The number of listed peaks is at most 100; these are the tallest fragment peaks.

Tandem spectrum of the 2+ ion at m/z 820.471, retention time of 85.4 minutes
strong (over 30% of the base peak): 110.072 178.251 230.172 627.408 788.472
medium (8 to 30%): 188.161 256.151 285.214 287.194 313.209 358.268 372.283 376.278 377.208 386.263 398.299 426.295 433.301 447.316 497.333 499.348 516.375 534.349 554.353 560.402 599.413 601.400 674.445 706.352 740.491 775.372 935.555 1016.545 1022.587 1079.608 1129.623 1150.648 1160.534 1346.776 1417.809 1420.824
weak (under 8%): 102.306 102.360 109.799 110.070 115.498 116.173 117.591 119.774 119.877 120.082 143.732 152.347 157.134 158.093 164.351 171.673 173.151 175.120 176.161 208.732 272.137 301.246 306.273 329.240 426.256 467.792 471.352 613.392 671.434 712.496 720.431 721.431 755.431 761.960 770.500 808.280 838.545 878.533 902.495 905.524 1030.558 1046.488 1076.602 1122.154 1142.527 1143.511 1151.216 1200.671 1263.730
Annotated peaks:
376.28 → y1 +K[TMT6plex]
447.32 → y2 +A
560.40 → y3 +L
674.45 → y4 +N
878.53 → y6 +GF
935.56 → y7 +G
1022.59 → y8 +S
1079.61 → y9 +G
1150.65 → y10 +A
1263.73 → y11 +I
377.21 → b1 +[TMT6plex]-M[Oxidation]
358.27 → y1-H2O
426.30 → b2-CH4SO
497.33 → b3-CH4SO
554.35 → b4-CH4SO
755.43 → b7-CH4SO
902.50 → b8-CH4SO
1016.55 → b9-CH4SO
1129.62 → b10-CH4SO
1200.67 → b11-CH4SO
788.47 → prec-CH4SO^2
120.08 → imm(F)
230.17 → cleaved tag
Top hit: [TMT6plex]-M[Oxidation]IAGSGGFNLAK[TMT6plex]
Est. probability: 0.90
Monoisotopic mass: 1638.9169 Da; Share of listed intensity explained: 42%; Protein: CoA-substrate-specific enzyme activase (Dhaf_2933, B8FYN3); Location: 62-73; Organism: Desulfitobacterium hafniense; Observed mass: 1638.927 Da; Cleavage: one end was not made by the enzyme

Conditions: This sample is of Desulfitobacterium hafniense DCB-2 origin. Experimental condition: strain: DCB-2; material: cells; extract: OFF-Gel peptide fraction; fraction: 12. Peptides were produced with trypsin as the protease. MS instrument: Orbitrap Fusion Lumos | fragmentation: HCD.